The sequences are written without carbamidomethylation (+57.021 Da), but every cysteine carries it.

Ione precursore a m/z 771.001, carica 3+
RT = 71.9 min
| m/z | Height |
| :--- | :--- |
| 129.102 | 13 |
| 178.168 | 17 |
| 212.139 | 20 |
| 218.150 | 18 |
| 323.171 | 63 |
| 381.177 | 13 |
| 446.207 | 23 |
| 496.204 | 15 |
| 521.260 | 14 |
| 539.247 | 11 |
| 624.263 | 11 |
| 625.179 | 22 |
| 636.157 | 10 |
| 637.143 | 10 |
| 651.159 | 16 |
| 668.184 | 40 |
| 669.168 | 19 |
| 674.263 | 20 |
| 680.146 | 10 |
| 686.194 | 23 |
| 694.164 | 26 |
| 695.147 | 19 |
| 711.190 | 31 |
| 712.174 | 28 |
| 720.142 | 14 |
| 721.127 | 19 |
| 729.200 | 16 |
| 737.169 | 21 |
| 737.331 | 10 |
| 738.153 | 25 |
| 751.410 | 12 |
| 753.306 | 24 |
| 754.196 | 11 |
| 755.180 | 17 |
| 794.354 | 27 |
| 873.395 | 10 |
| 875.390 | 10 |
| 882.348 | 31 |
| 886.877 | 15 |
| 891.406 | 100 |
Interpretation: ESPPQPPADDGAEEPGSETSDAK (90%)
Modifications: none
Elemental formula: C94H143N25O43
From protein: Microtubule-associated protein tau (Mapt, P10637)
Organism: Mus musculus
Order taken from the database: E1-Q5, P6-E14, S17-E18, T19-D21, A22-K23
Ion assignments: 129.102 y1-H2O, 218.150 y2, 323.171 internal PPQ, 381.177 internal PPAD, 446.207 y9²⁺, 496.204 internal PPADD, 521.260 y5, 539.247 b5, 737.331 y7, 794.354 y8, 873.395 y9-H2O, 886.877 y18²⁺, 891.406 y9

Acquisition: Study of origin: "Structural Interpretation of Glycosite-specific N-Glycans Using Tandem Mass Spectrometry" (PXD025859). The sample: organism: Mus musculus; material: brain; treatment: untreated; extract: C18 desalting, MAX then HILIC glycopeptide enrichment. Proteolysis: trypsin. Instrument: Orbitrap Fusion Lumos; fragmentation: HCD.